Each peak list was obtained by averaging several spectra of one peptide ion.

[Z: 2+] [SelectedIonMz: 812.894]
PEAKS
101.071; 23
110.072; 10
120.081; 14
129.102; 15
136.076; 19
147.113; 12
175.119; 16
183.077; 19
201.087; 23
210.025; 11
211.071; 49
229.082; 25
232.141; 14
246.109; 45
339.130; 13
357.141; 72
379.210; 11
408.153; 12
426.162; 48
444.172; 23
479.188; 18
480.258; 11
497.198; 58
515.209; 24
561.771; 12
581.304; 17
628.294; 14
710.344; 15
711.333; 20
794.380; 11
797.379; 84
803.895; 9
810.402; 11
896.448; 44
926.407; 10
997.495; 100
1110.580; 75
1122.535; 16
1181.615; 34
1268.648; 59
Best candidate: [Acetyl]-DAQSALTVSETTFGR [confident, 99%]
Chemical formula: C68H109N19O27; Cleavages seen: 13 of 14; Residues whose order the peaks leave open: D1-A2
Interpreted peaks: 175.119 y1, 232.141 y2, 379.210 y3, 480.258 y4, 581.304 y5, 710.344 y6, 797.379 y7, 896.448 y8, 997.495 y9, 1110.580 y10, 1181.615 y11, 1268.648 y12, 229.082 b2, 357.141 b3, 444.172 b4, 515.209 b5, 628.294 b6, 211.071 b2-H2O, 339.130 b3-H2O, 426.162 b4-H2O, 497.198 b5-H2O, 711.333 b7-H2O, 810.402 b8-H2O, 201.087 a2, 803.895 prec-H2O++, 101.071 Imm-Q, 120.081 Imm-F

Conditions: Source organism: Escherichia coli. Ions fragmented via HCD.